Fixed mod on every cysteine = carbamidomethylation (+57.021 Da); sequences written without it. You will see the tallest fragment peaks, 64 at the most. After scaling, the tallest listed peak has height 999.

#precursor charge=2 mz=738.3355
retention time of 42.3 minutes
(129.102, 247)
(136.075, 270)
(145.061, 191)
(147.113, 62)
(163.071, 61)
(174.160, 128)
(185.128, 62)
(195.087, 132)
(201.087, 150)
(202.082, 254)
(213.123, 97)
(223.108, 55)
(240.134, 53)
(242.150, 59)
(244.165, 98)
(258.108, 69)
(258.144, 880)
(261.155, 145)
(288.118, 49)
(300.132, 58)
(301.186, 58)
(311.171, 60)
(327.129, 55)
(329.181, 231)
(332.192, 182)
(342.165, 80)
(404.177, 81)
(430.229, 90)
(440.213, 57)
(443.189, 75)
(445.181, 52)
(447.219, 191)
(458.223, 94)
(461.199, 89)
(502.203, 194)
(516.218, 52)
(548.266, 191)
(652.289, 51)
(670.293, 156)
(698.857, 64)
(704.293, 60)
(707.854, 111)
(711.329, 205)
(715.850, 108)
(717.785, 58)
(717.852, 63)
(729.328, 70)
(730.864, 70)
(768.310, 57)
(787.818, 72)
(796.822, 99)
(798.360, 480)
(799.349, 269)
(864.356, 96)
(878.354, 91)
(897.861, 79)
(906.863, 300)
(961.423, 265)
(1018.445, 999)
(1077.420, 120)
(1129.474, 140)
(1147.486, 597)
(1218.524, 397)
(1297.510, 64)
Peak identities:
| m/z | ion |
|---|---|
| 1018.445 | y9 |
| 258.144 | b3 |
| 1147.486 | y10 |
| 798.360 | y7 |
| 1218.524 | y11 |
| 136.075 | imm(Y) |
| 961.423 | y8 |
| 129.102 | y1-H2O |
| 329.181 | b4 |
| 711.329 | y6 |
| 548.266 | y5 |
| 145.061 | b2 |
| 447.219 | y4 |
| 332.192 | y3 |
| 201.087 | AE internal |
| 261.155 | y2 |
| 1129.474 | y10-H2O |
| 458.223 | b5 |
| 430.229 | a5 |
| 729.328 | precursor-H2O 2+ |
| 258.108 | AEG internal |
| 147.113 | y1 |
| 185.128 | LA internal |
| 311.171 | b4-H2O |
| 242.150 | GLA internal |
| 301.186 | a4 |
| 440.213 | b5-H2O |
| 240.134 | b3-H2O |
| 288.118 | TDA internal |
Possible sequences:
#1 SGLAEGYSYTDANK (secure)
Mods: none | Elemental formula: C63H94N16O25 | Cleavages seen: 12 of 13 | Taxon: Candida albicans

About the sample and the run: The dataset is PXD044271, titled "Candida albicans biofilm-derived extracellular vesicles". The sample was prepared from Candida albicans. The proteins had been digested by trypsin. Measurements were performed with Q Exactive HF as the instrument.